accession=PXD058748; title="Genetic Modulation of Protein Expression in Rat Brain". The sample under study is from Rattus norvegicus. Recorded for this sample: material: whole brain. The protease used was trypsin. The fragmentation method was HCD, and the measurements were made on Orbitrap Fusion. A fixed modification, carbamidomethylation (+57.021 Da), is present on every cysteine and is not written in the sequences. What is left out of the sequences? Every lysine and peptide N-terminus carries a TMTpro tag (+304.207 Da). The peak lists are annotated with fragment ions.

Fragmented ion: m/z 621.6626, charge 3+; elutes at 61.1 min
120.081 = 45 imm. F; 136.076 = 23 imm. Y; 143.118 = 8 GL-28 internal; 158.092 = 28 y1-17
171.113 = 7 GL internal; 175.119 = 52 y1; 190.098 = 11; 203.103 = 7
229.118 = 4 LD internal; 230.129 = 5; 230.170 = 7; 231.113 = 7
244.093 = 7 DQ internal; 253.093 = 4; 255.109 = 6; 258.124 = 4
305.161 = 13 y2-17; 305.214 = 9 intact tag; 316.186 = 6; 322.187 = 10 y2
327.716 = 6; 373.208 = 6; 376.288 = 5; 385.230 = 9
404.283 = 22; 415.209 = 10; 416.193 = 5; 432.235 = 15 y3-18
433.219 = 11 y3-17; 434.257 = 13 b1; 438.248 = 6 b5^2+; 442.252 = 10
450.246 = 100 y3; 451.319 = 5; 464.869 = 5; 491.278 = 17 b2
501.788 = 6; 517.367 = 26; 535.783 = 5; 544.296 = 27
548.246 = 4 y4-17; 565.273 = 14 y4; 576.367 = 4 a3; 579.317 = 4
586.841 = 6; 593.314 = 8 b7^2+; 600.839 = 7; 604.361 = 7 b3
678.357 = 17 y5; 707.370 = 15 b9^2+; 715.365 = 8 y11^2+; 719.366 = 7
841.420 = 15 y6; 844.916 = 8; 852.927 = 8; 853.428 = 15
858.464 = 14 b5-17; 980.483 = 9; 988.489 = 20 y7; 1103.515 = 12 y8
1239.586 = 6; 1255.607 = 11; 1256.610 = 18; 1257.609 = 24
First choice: EGLRDFYLDQFR
Certainty: 0.99
Modifications: only the fixed ones | Calculated mass: 1861.9647 Da | Precursor error: +0.7 ppm | Intensity explained: 61% | Protein match: Glutamate receptor ionotropic, NMDA 2B (Grin2b, Q00960) | Position in protein: 1127-1138 | Taxon: Rattus norvegicus | Observed mass: 1861.966 Da